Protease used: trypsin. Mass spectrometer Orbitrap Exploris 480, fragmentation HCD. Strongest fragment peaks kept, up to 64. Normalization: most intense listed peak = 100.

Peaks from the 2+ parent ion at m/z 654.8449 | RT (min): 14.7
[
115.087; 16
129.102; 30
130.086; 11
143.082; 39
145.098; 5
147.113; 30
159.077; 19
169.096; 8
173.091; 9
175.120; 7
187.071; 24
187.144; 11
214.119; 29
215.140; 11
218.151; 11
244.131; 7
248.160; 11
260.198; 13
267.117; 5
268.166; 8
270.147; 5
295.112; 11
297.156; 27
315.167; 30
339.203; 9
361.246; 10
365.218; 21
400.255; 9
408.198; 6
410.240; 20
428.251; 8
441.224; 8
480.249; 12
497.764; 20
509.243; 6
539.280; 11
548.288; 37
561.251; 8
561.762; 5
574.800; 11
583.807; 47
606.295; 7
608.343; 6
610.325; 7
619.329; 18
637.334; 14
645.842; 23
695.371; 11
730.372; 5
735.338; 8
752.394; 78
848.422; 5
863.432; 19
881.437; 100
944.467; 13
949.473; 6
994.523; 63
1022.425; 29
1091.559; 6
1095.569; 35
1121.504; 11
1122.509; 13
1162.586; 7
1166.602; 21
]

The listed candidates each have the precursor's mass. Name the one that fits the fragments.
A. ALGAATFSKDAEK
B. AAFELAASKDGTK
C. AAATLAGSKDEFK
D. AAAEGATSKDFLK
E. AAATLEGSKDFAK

Answer: E, AAATLEGSKDFAK.

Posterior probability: 0.99
Ions assigned:
ion	m/z
a2	115.087
y1-18	129.102
y1-17	130.086
b2	143.082
internal AT-28	145.098
y1	147.113
internal EG-28	159.077
internal AT	173.091
internal EG	187.071
internal TL-28	187.144
b3	214.119
internal TL	215.140
y2	218.151
internal KD	244.131
b4-18	297.156
b4	315.167
y3	365.218
a5	400.255
b5-18	410.240
b5	428.251
y8^2	441.224
y4	480.249
y9^2	497.764
b6-18	539.280
y10^2	548.288
y11-18^2	574.800
y11^2	583.807
y5	608.343
y12-18^2	610.325
y12^2	619.329
prec-18^2	645.842
y6	695.371
y7	752.394
y8-18	863.432
y8	881.437
b10	944.467
y9	994.523
y10	1095.569
y11	1166.602